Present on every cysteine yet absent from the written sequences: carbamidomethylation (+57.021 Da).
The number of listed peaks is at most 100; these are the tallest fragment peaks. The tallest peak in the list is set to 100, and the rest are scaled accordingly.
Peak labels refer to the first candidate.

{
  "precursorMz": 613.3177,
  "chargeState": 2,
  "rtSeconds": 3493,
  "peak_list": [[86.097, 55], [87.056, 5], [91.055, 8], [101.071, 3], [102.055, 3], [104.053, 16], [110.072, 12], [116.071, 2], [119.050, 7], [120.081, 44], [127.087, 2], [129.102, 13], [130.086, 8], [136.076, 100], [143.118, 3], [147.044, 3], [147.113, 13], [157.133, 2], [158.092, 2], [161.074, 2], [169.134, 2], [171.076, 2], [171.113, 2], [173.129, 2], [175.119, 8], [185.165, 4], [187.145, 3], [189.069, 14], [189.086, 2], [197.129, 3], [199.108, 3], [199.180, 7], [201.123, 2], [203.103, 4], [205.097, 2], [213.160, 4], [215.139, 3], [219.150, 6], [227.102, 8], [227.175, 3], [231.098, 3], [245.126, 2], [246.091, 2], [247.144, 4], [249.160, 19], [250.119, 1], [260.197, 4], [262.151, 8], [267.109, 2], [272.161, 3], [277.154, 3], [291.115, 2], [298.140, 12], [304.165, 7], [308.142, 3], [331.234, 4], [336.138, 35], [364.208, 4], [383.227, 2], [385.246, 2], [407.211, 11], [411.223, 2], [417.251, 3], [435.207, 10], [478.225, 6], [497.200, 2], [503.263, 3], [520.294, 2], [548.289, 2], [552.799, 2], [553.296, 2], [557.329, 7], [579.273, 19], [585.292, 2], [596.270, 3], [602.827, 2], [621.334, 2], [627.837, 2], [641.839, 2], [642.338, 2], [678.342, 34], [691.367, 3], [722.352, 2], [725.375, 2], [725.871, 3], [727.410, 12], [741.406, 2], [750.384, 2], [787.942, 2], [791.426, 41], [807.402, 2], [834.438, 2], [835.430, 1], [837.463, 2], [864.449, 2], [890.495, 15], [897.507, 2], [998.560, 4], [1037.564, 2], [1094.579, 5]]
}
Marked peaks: 86.097 -> L/I immonium; 102.055 -> E immonium; 104.053 -> M immonium; 120.081 -> F immonium; 158.092 -> y1-NH3; 161.074 -> a2; 171.076 -> int(TS-H2O); 173.129 -> int(VT-CO); 175.119 -> y1; 185.165 -> int(VI-CO); 189.069 -> b2; 189.086 -> int(TS); 201.123 -> int(VT); 205.097 -> int(GF); 213.160 -> int(VI); 219.150 -> int(FV-CO); 245.126 -> y2-NH3; 247.144 -> int(FV); 262.151 -> y2; 304.165 -> int(GFV); 308.142 -> a3; 336.138 -> b3; 407.211 -> a4; 417.251 -> int(GFVI); 435.207 -> b4; 478.225 -> y4; 520.294 -> a5; 548.289 -> b5; 579.273 -> y5; 678.342 -> y6; 791.426 -> y7; 835.430 -> b8; 890.495 -> y8; 1037.564 -> y9; 1094.579 -> y10
Sequence: MGFVIVTSESR
Match probability: 99%
Molecular formula: C53H88N14O17S; Error: +2.9 ppm; Cleavages seen: 10 of 10; Source protein: FAS1-like dehydratase domain-containing protein (MXAN_3018, Q1D7Z6); Position in protein: 131-141; Organism: Myxococcus xanthus; Observed mass: 1224.621 Da; Order not fixed by the main ion series: none

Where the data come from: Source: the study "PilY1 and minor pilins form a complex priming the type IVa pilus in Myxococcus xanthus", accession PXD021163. The sample comes from Myxococcus xanthus DK 1622. The sample: strain: DK1622 derivative. The proteins had been digested by trypsin. MS/MS acquired on Q Exactive.